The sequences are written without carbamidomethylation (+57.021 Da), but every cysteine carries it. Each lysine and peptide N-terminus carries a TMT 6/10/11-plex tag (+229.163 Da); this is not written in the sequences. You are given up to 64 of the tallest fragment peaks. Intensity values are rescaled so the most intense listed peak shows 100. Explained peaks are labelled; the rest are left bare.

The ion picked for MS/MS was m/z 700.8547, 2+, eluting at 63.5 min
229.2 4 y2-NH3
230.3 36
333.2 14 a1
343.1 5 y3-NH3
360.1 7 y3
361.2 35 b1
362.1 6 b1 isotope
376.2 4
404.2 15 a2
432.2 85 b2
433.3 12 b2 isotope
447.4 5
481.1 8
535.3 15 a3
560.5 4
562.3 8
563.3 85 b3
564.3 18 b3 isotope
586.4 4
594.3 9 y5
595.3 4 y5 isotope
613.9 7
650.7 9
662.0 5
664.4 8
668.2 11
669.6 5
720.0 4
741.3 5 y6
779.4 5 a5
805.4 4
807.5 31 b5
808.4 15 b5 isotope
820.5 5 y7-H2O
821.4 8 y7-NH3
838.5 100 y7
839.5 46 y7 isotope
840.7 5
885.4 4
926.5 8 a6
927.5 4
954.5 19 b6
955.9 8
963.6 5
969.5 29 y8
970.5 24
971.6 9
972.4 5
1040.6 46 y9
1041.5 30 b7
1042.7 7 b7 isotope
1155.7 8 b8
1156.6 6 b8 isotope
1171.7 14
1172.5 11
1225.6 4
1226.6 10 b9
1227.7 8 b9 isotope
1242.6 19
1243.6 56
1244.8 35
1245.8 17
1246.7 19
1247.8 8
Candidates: {"MAMPFFSNAR": "99%"}
Formula: C60[13C]4H98N15[15N]O15S2
Monoisotopic mass: 1399.6944 Da
Error: +0.4 ppm
Neutral mass: 1399.695 Da
Order not fixed by the main ion series: none

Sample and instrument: In terms of species, the sample is from Pelagomonas calceolata. Sample conditions: strain: CCMP1756; material: cells; medium: Aquil synthetic seawater; mixed conditions: iron replete, deplete and resupply at high and low light, day and night, plus pooled reference; fraction: 4. enzyme=trypsin. The peptide ions were fragmented by CID; the mass spectrometer was LTQ Orbitrap Velos. Expect fragment mass errors of up to 0.5 m/z.